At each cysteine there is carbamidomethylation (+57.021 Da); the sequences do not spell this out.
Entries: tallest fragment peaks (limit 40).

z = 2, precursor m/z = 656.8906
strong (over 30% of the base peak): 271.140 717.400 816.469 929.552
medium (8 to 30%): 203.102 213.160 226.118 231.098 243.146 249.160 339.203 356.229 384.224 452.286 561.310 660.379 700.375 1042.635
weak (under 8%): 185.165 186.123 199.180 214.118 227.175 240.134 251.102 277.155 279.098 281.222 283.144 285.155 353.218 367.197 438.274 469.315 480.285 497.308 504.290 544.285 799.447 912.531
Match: GNVLLVGVGGSGKR
Probability correct: 0.99
Next best: n/a
Intensity explained: 82%
Bonds covered: 7 of 13
From protein: Dynein heavy chain (LMXM_28_2880, E9B0B0)
Location: 2502-2515
Taxon: Leishmania mexicana
Residues whose order the peaks leave open: G1-V3, G10-R14
Identified fragments:
| m/z | ion |
|---|---|
| 185.165 | int(VL-CO) |
| 186.123 | int(GK) |
| 199.180 | int(LL-CO) |
| 213.160 | int(VL) |
| 214.118 | int(NV) |
| 227.175 | int(LL) |
| 243.146 | a3 |
| 271.140 | b3 |
| 356.229 | a4 |
| 367.197 | b4-NH3 |
| 384.224 | b4 |
| 469.315 | a5 |
| 480.285 | b5-NH3 |
| 497.308 | b5 |
| 504.290 | y5 |
| 544.285 | y6-NH3 |
| 561.310 | y6 |
| 660.379 | y7 |
| 700.375 | y8-NH3 |
| 717.400 | y8 |
| 799.447 | y9-NH3 |
| 816.469 | y9 |
| 912.531 | y10-NH3 |
| 929.552 | y10 |
| 1042.635 | y11 |

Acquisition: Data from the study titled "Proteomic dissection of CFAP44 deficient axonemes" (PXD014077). Sampled organism(s): Leishmania mexicana MHOM/GT/2001/U1103. Proteins were subjected to digestion with trypsin. Instrument = Q Exactive; fragmentation = HCD.